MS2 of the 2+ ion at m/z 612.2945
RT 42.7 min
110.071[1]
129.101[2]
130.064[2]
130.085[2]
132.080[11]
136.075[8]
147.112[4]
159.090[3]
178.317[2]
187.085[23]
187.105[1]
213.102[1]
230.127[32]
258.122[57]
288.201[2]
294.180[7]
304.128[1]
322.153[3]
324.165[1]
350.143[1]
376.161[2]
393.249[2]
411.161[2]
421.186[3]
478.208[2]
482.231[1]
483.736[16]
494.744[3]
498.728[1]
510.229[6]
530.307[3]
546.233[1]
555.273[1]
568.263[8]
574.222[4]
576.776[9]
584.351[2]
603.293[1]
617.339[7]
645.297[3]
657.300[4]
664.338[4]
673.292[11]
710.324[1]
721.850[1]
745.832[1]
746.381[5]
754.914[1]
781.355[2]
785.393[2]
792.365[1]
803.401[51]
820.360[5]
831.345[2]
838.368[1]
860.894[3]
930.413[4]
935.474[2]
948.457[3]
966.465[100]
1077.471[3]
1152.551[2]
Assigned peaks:
147.112,y1 +K
294.180,y2 +F
393.249,y3 +V
530.307,y4 +H
617.339,y5 +S
746.381,y6 +E
803.401,y7 +G
966.465,y8 +Y
483.736,y8^2
1152.551,y9 +W
576.776,y9^2
258.122,b2 +AW
421.186,b3 +Y
478.208,b4 +G
831.345,b7 +ESH
930.413,b8 +V
1077.471,b9 +F
129.101,y1-18
130.085,y1-17
785.393,y7-18
948.457,y8-18
568.263,y9-17^2
230.127,a2
603.293,prec-18^2
324.165,internal SHV
411.161,internal GESH
110.071,immonium H
136.075,immonium Y
159.090,immonium W
Peptide: AWYGESHVFK [near certain]
Chemical formula: C59H78N14O15; Theoretical neutral mass: 1222.5771 Da; Precursor error: -2.2 ppm; Intensity explained: 76%; Bonds covered: 9 of 9; Precursor neutral mass: 1222.574 Da; Order not shown by the fragments: none

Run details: Species listed for the study: Yarrowia lipolytica and Rhodotorula toruloides. Sample conditions: strain: IFO0880; material: cells; method: label-free data-dependent acquisition, Orbitrap Fusion Lumos. Proteins were cut into peptides with trypsin. Fragmentation | HCD.